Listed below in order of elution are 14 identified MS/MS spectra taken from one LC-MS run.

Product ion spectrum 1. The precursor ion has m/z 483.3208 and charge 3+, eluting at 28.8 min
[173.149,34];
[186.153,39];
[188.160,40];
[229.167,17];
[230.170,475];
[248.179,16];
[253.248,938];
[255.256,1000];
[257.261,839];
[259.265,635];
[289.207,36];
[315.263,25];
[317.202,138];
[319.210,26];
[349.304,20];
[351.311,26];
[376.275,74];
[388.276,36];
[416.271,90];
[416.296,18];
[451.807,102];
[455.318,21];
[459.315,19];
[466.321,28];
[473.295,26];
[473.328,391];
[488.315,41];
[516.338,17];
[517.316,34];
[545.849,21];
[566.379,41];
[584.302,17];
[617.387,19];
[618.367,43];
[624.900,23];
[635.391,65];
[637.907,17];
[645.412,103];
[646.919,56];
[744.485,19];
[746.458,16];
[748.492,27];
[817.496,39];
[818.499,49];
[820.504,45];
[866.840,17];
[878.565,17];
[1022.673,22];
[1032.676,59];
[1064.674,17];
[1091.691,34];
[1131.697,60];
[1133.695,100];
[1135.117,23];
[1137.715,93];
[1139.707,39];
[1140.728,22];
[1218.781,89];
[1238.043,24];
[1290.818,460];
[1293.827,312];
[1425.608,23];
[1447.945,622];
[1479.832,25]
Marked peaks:
ion	m/z
tag ion	230.170
a1	289.207
b1	317.202
y1	376.275
a2	388.276
b2	416.271
y2-H2O	455.318
y4²⁺	466.321
y2	473.328
b5²⁺	488.315
b3	517.316
y6²⁺	566.379
b4	618.367
y5	1032.676
precursor	1447.945
Proposed sequence: [TMT6plex]-SVTTK[TMT6plex]PK[TMT6plex] 90%
Molecular formula: C57[13C]12H121N12[15N]3O17; Calculated monoisotopic mass: 1446.9378 Da; Mass error: +1.9 ppm

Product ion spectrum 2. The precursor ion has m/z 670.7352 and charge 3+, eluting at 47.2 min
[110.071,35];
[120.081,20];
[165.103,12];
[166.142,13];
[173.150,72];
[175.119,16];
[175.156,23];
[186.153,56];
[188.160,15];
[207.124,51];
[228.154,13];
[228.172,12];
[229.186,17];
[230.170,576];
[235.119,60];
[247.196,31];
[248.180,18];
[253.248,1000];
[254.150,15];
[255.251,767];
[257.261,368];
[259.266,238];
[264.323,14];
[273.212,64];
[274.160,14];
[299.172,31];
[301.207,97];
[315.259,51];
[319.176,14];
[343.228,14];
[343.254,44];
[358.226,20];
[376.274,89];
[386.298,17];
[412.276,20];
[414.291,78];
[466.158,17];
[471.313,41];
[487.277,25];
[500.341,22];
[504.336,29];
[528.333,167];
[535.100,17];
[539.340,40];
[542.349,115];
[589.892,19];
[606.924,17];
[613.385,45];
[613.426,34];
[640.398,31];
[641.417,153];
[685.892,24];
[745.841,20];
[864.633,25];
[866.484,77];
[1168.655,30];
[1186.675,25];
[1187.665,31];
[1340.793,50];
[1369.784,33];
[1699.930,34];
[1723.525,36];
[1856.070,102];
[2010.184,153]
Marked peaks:
ion	m/z
imm H	110.071
tag ion	230.170
a1	315.259
b1	343.254
y1	376.274
b2	471.313
a3	500.341
b3	528.333
y2	539.340
a4	613.426
b4	641.417
y5	866.484
y9	1369.784
precursor	2010.184
Proposed sequence: [TMT6plex]-IQGIPHLRPTEYK[TMT6plex] 90%
Molecular formula: C87[13C]8H154N22[15N]2O23; Calculated monoisotopic mass: 2009.1828 Da; Mass error: +0.5 ppm

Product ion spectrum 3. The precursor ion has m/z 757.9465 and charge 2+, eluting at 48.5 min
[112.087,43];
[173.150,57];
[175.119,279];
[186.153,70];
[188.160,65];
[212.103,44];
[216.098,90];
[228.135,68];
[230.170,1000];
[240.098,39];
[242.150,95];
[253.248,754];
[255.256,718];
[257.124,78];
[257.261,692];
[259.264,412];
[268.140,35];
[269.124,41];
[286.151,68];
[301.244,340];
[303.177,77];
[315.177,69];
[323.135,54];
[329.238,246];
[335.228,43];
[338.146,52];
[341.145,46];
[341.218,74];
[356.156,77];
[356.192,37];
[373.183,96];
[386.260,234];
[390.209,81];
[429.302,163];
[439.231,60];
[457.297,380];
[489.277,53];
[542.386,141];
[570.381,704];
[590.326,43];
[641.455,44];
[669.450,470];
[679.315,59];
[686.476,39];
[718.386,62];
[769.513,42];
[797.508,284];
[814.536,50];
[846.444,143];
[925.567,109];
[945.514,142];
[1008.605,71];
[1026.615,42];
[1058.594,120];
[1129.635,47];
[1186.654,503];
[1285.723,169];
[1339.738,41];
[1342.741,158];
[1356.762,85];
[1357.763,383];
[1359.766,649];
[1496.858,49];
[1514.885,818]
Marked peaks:
ion	m/z
imm R-NH3	112.087
y1	175.119
tag ion	230.170
GAL internal	242.150
y2-NH3	286.151
a1	301.244
y2	303.177
b1	329.238
LVQ internal	341.218
VQQ internal	356.192
y3-NH3	373.183
b2	386.260
y3	390.209
a3	429.302
b3	457.297
y4	489.277
a4	542.386
b4	570.381
y5	590.326
a5	641.455
b5	669.450
y6	718.386
a6	769.513
b6	797.508
y7	846.444
b7	925.567
y8	945.514
b8-H2O	1008.605
b8	1026.615
y9	1058.594
y10	1129.635
y11	1186.654
precursor	1514.885
Proposed sequence: [TMT6plex]-VGALVQQTVSQR 99%
Molecular formula: C62[13C]4H116N19[15N]O20; Calculated monoisotopic mass: 1513.8779 Da; Mass error: +0.3 ppm

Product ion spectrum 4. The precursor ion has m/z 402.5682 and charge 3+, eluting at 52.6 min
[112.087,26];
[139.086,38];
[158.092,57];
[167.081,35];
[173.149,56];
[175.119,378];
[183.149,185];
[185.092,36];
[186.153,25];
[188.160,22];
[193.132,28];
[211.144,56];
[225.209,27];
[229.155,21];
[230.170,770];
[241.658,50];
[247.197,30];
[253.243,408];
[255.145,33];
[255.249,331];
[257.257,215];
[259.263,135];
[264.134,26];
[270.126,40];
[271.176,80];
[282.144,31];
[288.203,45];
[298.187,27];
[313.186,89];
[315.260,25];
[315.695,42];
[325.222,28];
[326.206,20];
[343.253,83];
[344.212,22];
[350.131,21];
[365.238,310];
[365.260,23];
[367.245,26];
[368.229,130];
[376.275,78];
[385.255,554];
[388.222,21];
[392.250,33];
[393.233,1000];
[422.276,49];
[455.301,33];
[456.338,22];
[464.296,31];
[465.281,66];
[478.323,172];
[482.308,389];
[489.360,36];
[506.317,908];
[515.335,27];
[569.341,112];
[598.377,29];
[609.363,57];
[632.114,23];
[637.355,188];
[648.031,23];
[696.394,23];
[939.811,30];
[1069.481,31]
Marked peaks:
ion	m/z
imm R-NH3	112.087
y1-NH3	158.092
SP-H2O internal	167.081
y1	175.119
PI-CO internal	183.149
SP internal	185.092
y3²⁺	193.132
PI internal	211.144
tag ion	230.170
y4²⁺	241.658
SPP-H2O internal	264.134
y2-NH3	271.176
SPP internal	282.144
y2	288.203
a1	365.238
y3-H2O	367.245
y3-NH3	368.229
y3	385.255
b1	393.233
y4-H2O	464.296
y4-NH3	465.281
a2	478.323
y4	482.308
b2	506.317
y5	569.341
a3	609.363
b3	637.355
Proposed sequence: [TMT6plex]-YLMSPPIR 99%
Molecular formula: C53[13C]4H93N12[15N]O13S; Calculated monoisotopic mass: 1204.6841 Da; Mass error: -1.1 ppm; Protein match: dihydropyrimidinase (KIW84_020585, A0A9D4Y6S0); Organism: Pisum sativum

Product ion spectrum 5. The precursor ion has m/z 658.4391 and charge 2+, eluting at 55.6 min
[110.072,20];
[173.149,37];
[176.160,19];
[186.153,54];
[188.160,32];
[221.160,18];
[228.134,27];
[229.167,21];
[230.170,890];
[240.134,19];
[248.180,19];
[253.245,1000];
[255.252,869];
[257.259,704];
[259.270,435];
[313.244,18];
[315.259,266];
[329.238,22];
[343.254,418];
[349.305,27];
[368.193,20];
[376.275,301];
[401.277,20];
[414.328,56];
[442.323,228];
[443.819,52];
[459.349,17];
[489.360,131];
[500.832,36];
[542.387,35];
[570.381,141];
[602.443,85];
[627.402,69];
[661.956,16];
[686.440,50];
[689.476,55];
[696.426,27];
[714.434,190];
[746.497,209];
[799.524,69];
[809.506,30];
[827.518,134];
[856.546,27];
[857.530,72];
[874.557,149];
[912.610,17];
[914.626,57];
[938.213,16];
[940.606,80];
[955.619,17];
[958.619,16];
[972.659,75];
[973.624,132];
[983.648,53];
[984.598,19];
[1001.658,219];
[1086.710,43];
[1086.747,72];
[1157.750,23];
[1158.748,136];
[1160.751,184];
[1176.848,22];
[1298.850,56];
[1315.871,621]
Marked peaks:
ion	m/z
tag ion	230.170
a1	315.259
b1	343.254
y1	376.275
a2	414.328
b2	442.323
y2	489.360
a3	542.387
b3	570.381
y3	602.443
b4	627.402
a5	686.440
y4	689.476
b5-H2O	696.426
b5	714.434
y5	746.497
a6	799.524
b6-H2O	809.506
b6	827.518
y6-H2O	856.546
y6-NH3	857.530
y6	874.557
a7	912.610
b7	940.606
y7-H2O	955.619
y7	973.624
precursor	1315.871
Proposed sequence: [TMT6plex]-LVQGSLLK[TMT6plex] 99%
Molecular formula: C55[13C]8H112N12[15N]2O15; Calculated monoisotopic mass: 1314.8641 Da; Mass error: -0.3 ppm; Protein match: Proliferating cell nuclear antigen (PCNA, O82134); Organism: Pisum sativum

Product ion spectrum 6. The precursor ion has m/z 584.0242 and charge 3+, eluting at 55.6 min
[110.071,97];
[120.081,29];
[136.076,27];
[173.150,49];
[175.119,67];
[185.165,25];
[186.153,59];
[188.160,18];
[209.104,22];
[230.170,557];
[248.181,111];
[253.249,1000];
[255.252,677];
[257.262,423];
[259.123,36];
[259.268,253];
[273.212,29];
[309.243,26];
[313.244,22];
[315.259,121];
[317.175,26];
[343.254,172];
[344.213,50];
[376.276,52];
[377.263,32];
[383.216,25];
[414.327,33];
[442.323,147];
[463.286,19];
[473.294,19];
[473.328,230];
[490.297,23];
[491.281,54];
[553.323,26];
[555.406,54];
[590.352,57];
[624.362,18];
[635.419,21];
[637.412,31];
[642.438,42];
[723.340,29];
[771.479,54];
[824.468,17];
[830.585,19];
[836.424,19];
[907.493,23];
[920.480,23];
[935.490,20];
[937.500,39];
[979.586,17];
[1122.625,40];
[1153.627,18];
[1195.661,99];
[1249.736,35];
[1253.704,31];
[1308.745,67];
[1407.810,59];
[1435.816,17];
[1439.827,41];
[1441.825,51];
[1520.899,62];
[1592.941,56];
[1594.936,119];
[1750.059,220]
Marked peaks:
ion	m/z
tag ion	230.170
a1	315.259
b1	343.254
y1	376.276
a2	414.327
b2	442.323
y2	473.328
y4²⁺	490.297
b3	555.406
b4	642.438
SEC[+45.9877]K[+229.1629] internal	723.340
b5	771.479
y3	830.585
b6	920.480
y4	979.586
y6	1195.661
y7	1308.745
y8	1407.810
precursor	1750.059
Proposed sequence: [+229.1629]-LVISEC[+45.9877]K[+229.1629]PK[+229.1629] 90%

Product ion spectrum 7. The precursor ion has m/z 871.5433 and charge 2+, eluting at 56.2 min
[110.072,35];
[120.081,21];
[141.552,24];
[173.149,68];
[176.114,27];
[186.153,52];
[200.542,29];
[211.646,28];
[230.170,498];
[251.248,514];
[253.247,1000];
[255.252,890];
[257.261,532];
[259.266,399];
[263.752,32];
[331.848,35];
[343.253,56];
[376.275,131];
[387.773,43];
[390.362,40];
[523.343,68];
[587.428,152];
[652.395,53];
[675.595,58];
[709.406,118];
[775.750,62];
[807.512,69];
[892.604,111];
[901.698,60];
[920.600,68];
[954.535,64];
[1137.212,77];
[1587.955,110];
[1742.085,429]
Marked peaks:
ion	m/z
imm F	120.081
tag ion	230.170
y1	376.275
y2	523.343
b1	587.428
y4	709.406
b3	807.512
a4	892.604
b4	920.600
precursor	1742.085
Proposed sequence: [TMT6plex]-K[TMT6plex]YGLIGEFK[TMT6plex] 90%
Molecular formula: C75[13C]12H139N14[15N]3O19; Calculated monoisotopic mass: 1741.0747 Da; Mass error: -1.5 ppm; Protein match: Xylose isomerase (KIW84_040385, A0A9D4XA28); Organism: Pisum sativum

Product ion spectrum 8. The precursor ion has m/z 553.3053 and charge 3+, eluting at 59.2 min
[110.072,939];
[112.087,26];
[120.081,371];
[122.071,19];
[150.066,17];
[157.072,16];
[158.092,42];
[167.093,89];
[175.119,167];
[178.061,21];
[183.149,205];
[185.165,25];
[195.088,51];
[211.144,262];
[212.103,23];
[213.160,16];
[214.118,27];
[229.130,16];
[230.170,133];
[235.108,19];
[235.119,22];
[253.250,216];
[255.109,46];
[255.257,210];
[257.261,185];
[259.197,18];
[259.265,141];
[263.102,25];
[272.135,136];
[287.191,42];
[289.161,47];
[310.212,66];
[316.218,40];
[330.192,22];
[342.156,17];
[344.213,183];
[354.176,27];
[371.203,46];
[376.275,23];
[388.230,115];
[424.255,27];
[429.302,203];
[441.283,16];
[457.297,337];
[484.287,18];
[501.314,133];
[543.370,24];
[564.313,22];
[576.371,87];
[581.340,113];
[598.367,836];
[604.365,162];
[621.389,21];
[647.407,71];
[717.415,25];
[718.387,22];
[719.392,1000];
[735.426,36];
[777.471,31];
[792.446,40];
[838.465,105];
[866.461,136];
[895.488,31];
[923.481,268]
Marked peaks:
ion	m/z
imm H	110.072
imm R-NH3	112.087
imm F	120.081
y1-NH3	158.092
GH-CO internal	167.093
y1	175.119
PL-CO internal	183.149
LV-CO internal	185.165
GH internal	195.088
PL internal	211.144
LV internal	213.160
VN internal	214.118
tag ion	230.170
FD-CO internal	235.108
HP internal	235.119
a1	259.197
FD internal	263.102
y2-NH3	272.135
b1	287.191
y2	289.161
PLV internal	310.212
a2	316.218
FGH internal	342.156
b2	344.213
y3-NH3	371.203
y3	388.230
PLVN internal	424.255
a3	429.302
b3	457.297
y4-NH3	484.287
y4	501.314
a4	576.371
y5-NH3	581.340
y5	598.367
b4	604.365
b5	719.392
y6	735.426
y7	792.446
a6	838.465
b6	866.461
a7	895.488
b7	923.481
Proposed sequence: [TMT6plex]-GGLFDFGHPLVNR 99%
Molecular formula: C74[13C]4H117N20[15N]O19; Calculated monoisotopic mass: 1656.8939 Da; Mass error: +0.1 ppm; Protein match: Outer envelope pore protein 16-2, chloroplastic (KIW84_040881, A0A9D5AQE3); Organism: Pisum sativum

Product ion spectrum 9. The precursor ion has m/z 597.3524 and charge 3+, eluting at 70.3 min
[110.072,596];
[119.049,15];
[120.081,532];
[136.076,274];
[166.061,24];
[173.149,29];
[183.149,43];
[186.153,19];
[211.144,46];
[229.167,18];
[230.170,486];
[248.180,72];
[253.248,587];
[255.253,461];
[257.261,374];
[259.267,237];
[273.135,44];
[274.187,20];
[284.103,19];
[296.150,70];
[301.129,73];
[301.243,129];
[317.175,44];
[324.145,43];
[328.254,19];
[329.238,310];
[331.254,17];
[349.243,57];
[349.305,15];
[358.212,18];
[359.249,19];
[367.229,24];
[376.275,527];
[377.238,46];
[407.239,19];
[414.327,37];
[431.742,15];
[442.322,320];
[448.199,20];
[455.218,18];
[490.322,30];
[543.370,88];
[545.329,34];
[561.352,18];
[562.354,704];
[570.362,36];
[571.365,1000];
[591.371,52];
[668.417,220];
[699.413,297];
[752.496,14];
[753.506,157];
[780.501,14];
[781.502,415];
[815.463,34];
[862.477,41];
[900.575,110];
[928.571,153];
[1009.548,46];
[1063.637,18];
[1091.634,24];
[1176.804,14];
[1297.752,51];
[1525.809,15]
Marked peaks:
ion	m/z
imm H	110.072
imm F	120.081
imm Y	136.076
PL-CO internal	183.149
PL internal	211.144
tag ion	230.170
YH-CO internal	273.135
HW-CO internal	296.150
YH internal	301.129
a1	301.243
HW internal	324.145
b1	329.238
PLF internal	358.212
y1-NH3	359.249
y1	376.275
a2	414.327
y4²⁺	431.742
b2	442.322
FYH internal	448.199
a3	543.370
y2-NH3	545.329
y2	562.354
b3	571.365
b4	668.417
y3	699.413
a5	753.506
b5	781.502
y4	862.477
a6	900.575
b6	928.571
y5	1009.548
a7	1063.637
b7	1091.634
Proposed sequence: [TMT6plex]-VLEPLFYHWK[TMT6plex] 99%
Molecular formula: C84[13C]8H134N16[15N]2O18; Calculated monoisotopic mass: 1789.0333 Da; Mass error: +1.2 ppm

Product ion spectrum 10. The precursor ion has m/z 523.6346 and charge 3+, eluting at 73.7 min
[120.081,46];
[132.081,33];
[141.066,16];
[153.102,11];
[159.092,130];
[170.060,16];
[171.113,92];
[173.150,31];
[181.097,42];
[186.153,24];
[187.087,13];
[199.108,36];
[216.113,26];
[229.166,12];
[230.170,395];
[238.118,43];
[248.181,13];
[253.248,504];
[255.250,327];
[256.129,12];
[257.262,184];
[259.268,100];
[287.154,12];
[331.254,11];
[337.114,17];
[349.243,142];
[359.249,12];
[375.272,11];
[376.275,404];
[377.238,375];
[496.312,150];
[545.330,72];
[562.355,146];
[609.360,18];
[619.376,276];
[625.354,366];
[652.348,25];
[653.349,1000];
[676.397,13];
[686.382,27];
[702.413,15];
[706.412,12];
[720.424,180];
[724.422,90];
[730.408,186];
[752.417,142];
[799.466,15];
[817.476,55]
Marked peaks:
ion	m/z
imm F	120.081
imm W	159.092
PT-CO internal	171.113
PT-H2O internal	181.097
PT internal	199.108
tag ion	230.170
PTG-H2O internal	238.118
PTG internal	256.129
a1	349.243
y1-NH3	359.249
y1	376.275
b1	377.238
a2	496.312
y2-NH3	545.330
y2	562.355
y3	619.376
a3	625.354
b3	653.349
y4-H2O	702.413
y4	720.424
a4	724.422
b4	752.417
y5-H2O	799.466
y5	817.476
Proposed sequence: [TMT6plex]-FFEVPTGWK[TMT6plex] 99%
Molecular formula: C72[13C]8H115N13[15N]2O17; Calculated monoisotopic mass: 1567.8804 Da; Mass error: +1.0 ppm

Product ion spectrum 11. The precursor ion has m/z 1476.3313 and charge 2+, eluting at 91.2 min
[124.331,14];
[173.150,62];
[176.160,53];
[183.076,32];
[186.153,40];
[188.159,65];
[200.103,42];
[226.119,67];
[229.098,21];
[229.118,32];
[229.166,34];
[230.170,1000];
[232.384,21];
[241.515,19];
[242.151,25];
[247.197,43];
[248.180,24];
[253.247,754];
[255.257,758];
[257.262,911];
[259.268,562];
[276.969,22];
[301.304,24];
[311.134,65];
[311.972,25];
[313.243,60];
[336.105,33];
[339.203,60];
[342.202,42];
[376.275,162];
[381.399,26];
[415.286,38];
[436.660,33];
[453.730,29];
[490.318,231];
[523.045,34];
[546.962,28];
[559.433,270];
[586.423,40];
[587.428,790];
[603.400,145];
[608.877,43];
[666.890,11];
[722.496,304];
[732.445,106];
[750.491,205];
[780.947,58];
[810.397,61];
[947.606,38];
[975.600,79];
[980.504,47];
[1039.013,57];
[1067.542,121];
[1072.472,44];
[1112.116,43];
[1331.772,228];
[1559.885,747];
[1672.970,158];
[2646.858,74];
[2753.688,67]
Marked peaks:
ion	m/z
tag ion	230.170
VSC[+45.9877] internal	336.105
PQL internal	339.203
LDI internal	342.202
y1	376.275
y2	490.318
a1	559.433
b1	587.428
y3	603.400
a2	722.496
y4	732.445
b2	750.491
a4	947.606
b4	975.600
y6	980.504
y7	1067.542
b7	1331.772
b9	1559.885
b10	1672.970
Proposed sequence: [+229.1629]-K[+229.1629]YPQLQDLDILVSC[+45.9877]VEINK[+229.1629] 90%

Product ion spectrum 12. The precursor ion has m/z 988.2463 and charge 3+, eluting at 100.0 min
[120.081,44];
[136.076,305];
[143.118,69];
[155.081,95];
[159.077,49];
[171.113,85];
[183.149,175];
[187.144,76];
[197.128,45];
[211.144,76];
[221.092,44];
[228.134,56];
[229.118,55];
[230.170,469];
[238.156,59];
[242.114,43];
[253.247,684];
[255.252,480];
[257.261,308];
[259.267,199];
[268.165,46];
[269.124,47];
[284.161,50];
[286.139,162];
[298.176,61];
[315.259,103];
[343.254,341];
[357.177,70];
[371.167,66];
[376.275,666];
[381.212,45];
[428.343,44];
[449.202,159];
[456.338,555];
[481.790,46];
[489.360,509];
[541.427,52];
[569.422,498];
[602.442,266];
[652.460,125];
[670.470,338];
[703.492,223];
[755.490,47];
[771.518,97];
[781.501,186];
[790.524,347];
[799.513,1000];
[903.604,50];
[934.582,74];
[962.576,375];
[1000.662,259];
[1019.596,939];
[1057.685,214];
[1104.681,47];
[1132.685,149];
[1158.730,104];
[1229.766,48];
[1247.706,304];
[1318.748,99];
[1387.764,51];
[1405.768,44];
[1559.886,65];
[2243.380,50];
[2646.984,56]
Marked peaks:
ion	m/z
imm Y	136.076
GL-CO internal	143.118
GP internal	155.081
AS internal	159.077
GL internal	171.113
PL-CO internal	183.149
PL internal	211.144
YG internal	221.092
LN internal	228.134
LD internal	229.118
tag ion	230.170
GPL internal	268.165
GLD internal	286.139
PLS internal	298.176
a1	315.259
b1	343.254
GLDA internal	357.177
y1	376.275
a2	428.343
YGLD internal	449.202
b2	456.338
y2	489.360
a3	541.427
b3	569.422
y3	602.442
b4-H2O	652.460
b4	670.470
y4	703.492
a5	771.518
b5-H2O	781.501
y5	790.524
b5	799.513
y6	903.604
a6	934.582
b6	962.576
y7	1000.662
b7	1019.596
y8	1057.685
a8	1104.681
b8	1132.685
y9	1158.730
y10	1229.766
b9	1247.706
b10	1318.748
b11-H2O	1387.764
b11	1405.768
Proposed sequence: [TMT6plex]-LLITEYGLDASTLNATGPLSTLLK[TMT6plex] 99%
Molecular formula: C129[13C]8H230N28[15N]2O41; Calculated monoisotopic mass: 2961.7044 Da; Mass error: +4.3 ppm; Protein match: Dihydrolipoamide acetyltransferase component of pyruvate dehydrogenase complex (KIW84_064782, A0A9D5ABJ0); Organism: Pisum sativum

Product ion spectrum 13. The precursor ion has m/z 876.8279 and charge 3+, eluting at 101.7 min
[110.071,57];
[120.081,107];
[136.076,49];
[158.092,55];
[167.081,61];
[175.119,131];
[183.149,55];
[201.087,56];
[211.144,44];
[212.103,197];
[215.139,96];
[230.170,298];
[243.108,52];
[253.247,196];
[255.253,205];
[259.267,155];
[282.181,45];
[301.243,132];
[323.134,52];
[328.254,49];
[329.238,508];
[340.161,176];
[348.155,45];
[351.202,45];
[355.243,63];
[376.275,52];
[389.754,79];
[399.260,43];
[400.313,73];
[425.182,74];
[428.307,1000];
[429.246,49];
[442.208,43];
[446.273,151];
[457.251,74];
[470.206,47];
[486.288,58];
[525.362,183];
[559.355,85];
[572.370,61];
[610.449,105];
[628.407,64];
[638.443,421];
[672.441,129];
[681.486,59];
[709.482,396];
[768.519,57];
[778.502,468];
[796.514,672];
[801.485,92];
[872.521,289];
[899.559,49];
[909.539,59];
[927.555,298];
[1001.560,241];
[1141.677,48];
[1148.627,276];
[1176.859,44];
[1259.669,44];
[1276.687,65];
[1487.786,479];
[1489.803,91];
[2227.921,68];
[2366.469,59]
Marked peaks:
ion	m/z
imm F	120.081
y1-NH3	158.092
y1	175.119
PL-CO internal	183.149
EA internal	201.087
PL internal	211.144
PN internal	212.103
LT internal	215.139
tag ion	230.170
NQ internal	243.108
PLA internal	282.181
a1	301.243
b1	329.238
PNQ internal	340.161
FEA internal	348.155
a2	400.313
b2	428.307
y4-NH3	429.246
y4	446.273
b3	525.362
y5	559.355
a4	610.449
b4	638.443
y6	672.441
a5	681.486
b5	709.482
a6	768.519
b6-H2O	778.502
b6	796.514
y7	801.485
y8	872.521
a7	899.559
b7-H2O	909.539
b7	927.555
y9	1001.560
b9	1141.677
y10	1148.627
y11-NH3	1259.669
y11	1276.687
y13	1487.786
Proposed sequence: [TMT6plex]-VVPLASMLTPNQFEAELLTGLR 99%
Molecular formula: C116[13C]4H199N28[15N]O34S; Calculated monoisotopic mass: 2627.4559 Da; Mass error: +2.3 ppm; Protein match: pyridoxal kinase (KIW84_021346, A0A9D4Y9M6); Organism: Pisum sativum

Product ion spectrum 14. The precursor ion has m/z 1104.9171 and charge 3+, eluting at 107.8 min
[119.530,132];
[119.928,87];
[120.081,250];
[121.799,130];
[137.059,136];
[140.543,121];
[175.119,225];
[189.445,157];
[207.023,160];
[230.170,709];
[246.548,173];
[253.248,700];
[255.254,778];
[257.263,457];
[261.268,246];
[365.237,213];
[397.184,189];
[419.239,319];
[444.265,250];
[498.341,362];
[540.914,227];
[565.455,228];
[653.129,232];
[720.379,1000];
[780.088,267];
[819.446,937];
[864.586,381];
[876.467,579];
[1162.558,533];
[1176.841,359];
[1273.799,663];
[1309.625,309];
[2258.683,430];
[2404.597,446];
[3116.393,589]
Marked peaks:
ion	m/z
imm F	120.081
y1	175.119
tag ion	230.170
b2	444.265
y4	498.341
b4	720.379
b5	819.446
b6	876.467
b9	1162.558
y12	1273.799
Proposed sequence: [+229.1629]-VDFEVGNDGVAVITMC[+45.9877]NPPVNALALPIIR 90%
Protein match: Altered inheritance of mitochondria protein 1 (KIW84_011109, A0A9D5BC66); Organism: Pisum sativum

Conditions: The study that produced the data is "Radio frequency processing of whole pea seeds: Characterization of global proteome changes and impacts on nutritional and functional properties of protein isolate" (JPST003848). organism=Lathyrus oleraceus subsp. oleraceus. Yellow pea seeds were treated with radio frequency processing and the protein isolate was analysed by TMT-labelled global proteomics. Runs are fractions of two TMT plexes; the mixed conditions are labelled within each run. Recorded for this sample: material: seed protein isolate. For digestion, trypsin was used. Instrument | Q Exactive.